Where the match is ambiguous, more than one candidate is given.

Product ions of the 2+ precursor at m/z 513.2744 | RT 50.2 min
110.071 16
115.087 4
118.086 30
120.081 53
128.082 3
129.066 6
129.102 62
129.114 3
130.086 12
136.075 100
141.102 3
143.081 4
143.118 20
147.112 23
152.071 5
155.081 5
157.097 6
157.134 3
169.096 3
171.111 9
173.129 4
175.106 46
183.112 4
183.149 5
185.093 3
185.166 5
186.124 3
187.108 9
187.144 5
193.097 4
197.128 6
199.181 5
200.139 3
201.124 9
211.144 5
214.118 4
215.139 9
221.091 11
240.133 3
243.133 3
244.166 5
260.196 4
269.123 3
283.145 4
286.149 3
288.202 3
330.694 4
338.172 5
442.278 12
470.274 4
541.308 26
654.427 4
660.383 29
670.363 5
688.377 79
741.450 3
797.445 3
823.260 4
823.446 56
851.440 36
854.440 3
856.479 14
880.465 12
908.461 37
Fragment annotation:
- 118.086: y1
- 175.106: y2
- 338.172: y3
- 286.149: b2
- 470.274: b4
- 541.308: b5
- 688.377: b6
- 851.440: b7
- 908.461: b8
- 157.097: y2-18
- 269.123: b2-17
- 670.363: b6-18
- 442.278: a4
- 660.383: a6
- 823.446: a7
- 880.465: a8
- 115.087: int. AA-28
- 143.081: int. AA
- 193.097: int. YG-28
- 221.091: int. YG
- 120.081: immonium F
- 129.114: immonium R
- 136.075: immonium Y
Best match: ERLAAFYGV, 99%
Mods: none
Molecular formula: C48H72N12O13
Monoisotopic mass: 1024.5342 Da
Share of listed intensity explained: 65%
Observed mass: 1024.534 Da

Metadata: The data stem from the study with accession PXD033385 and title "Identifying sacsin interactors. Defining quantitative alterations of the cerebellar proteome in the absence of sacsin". Organisms in this study: Homo sapiens and Mus musculus. Sample details: strain: C57BL/6; material: cerebellum; genotype: Sacs knockout; extract: whole tissue lysate (8 M urea); method: Orbitrap Exploris 480. Proteins were subjected to digestion with trypsin. Note that fragmentation was by HCD.